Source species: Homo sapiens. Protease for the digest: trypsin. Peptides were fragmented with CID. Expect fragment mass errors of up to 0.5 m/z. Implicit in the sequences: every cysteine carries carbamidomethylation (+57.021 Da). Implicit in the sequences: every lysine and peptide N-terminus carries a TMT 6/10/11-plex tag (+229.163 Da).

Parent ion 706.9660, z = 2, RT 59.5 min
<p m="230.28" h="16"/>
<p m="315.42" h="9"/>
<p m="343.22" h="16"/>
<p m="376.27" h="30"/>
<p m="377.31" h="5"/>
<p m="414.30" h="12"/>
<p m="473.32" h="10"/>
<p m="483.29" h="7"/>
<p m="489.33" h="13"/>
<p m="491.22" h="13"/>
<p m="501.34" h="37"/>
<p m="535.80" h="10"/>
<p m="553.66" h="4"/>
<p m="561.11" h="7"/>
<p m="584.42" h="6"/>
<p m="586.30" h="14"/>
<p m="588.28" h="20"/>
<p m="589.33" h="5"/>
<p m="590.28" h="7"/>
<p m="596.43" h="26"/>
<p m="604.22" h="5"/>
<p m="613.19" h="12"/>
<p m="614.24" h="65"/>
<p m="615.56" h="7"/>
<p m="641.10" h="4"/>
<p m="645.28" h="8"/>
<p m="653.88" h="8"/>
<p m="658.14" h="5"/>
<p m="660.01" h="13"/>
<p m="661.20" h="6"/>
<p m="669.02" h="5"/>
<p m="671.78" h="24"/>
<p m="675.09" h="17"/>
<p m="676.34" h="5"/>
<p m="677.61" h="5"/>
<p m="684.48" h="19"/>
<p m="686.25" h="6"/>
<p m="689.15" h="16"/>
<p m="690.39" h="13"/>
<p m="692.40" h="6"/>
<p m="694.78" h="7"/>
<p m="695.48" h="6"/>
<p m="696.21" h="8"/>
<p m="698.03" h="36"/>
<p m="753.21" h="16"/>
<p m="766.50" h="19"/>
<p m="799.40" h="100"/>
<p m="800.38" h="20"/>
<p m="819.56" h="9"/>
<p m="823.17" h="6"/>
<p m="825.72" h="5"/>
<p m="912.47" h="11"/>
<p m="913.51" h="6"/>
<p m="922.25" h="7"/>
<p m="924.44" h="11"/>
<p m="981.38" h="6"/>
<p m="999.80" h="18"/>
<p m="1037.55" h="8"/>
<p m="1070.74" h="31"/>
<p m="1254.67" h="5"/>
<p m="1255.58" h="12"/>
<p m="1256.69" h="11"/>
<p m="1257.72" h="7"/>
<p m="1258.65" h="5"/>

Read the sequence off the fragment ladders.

In neutral form, the 2+ precursor at m/z 706.9660 has a mass of 1411.917 Da.

y-ion ladder, read starting at the C-terminus, from H2O plus a proton (19.018):
y1 376.27: +357.25 = K(+229.16)
y2 489.33: +113.06 = L/I
y3 588.28: +98.95 = V
y4 645.28: +57.00 = G
y6 799.40: +154.12 = a gap that may be G + P (this step gives no order)
y7 912.47: +113.07 = L/I
y8 999.80: +87.33 = S
y9 1070.74: +70.94 = A
From the last y ion up to MH+: 342.18 = L/I with the terminal +229.16

Reading the b ions from the N-terminus, with a proton (1.007) as the start:
b1 343.22: +342.21 = L/I with the terminal +229.16
b2 414.30: +71.08 = A
b3 501.34: +87.04 = S
b4 614.24: +112.90 = L/I
b ion 825.72: +211.48 = a gap that may be N + P (this step gives no order)
b ion 924.44: +98.72 = V
b ion 1037.55: +113.11 = L/I
Subtract the last b ion from the whole peptide (MH+, less water): 357.36 = K(+229.16)

Combined: LASL<154.12>GVLK. These steps give only the mass of each gap. Leu and Ile weigh the same, so both are written L.

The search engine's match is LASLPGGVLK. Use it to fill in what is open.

The gap of 154.12 is PG, calculated 154.074.
Calculated mass 1411.917 Da; observed 1411.917 Da.

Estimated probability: 0.99
Matched peaks: 315.42 (a1), 343.22 (b1), 376.27 (y1), 377.31 (y1 isotope), 414.30 (b2), 473.32 (a3), 483.29 (b3-H2O), 489.33 (y2), 501.34 (b3), 535.80 (y9++), 586.30 (a4), 588.28 (y3), 589.33 (y3 isotope), 596.43 (b4-H2O), 614.24 (b4), 645.28 (y4), 698.03 (precursor-H2O++), 799.40 (y6), 800.38 (y6 isotope), 825.72 (b7), 912.47 (y7), 913.51 (y7 isotope), 924.44 (b8), 999.80 (y8), 1037.55 (b9), 1070.74 (y9)